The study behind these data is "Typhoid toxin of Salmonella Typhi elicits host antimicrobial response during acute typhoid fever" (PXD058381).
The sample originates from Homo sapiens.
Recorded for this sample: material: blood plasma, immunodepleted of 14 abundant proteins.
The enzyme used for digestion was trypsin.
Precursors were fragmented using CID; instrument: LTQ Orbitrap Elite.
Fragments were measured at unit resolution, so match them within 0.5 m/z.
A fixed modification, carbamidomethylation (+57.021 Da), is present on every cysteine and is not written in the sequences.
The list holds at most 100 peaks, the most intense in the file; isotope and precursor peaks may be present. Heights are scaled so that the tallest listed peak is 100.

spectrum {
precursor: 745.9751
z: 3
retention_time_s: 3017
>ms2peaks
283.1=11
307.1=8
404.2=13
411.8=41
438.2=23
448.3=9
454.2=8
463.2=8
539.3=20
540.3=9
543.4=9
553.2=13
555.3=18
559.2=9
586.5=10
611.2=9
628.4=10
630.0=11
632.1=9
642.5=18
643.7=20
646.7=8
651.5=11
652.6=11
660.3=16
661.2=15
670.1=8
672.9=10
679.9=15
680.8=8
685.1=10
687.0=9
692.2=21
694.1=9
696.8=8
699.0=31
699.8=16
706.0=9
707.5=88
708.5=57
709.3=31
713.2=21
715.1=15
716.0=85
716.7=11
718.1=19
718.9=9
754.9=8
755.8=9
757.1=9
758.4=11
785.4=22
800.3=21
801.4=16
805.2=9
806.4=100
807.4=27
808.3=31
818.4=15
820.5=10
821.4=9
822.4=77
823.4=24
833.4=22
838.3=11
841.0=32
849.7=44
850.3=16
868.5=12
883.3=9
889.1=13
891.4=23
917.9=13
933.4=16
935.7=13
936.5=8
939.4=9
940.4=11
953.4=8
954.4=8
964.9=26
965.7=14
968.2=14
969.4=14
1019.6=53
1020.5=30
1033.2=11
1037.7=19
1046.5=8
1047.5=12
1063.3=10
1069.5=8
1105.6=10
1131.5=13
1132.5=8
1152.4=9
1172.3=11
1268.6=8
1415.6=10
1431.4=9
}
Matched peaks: y2 307.1 | y3 438.2 | y4 539.3 | y4+i 540.3 | b12²⁺ 716.0 | y7 806.4 | y7+i 807.4 | b15²⁺ 849.7 | b8 968.2 | y10 1105.6 | b9 1131.5 | b9+i 1132.5 | y11 1268.6 | y12 1415.6
Peptide candidates:
  MHSM[Oxidation]NGFM[Oxidation]YGNQPGLTMCK, 0.25
  MHSMNGFM[Oxidation]YGNQPGLTM[Oxidation]CK, 0.15
  MHSM[Oxidation]NGFMYGNQPGLTM[Oxidation]CK, 0.15
  M[Oxidation]HSMNGFM[Oxidation]YGNQPGLTMCK, 0.15
  anything else, 0.30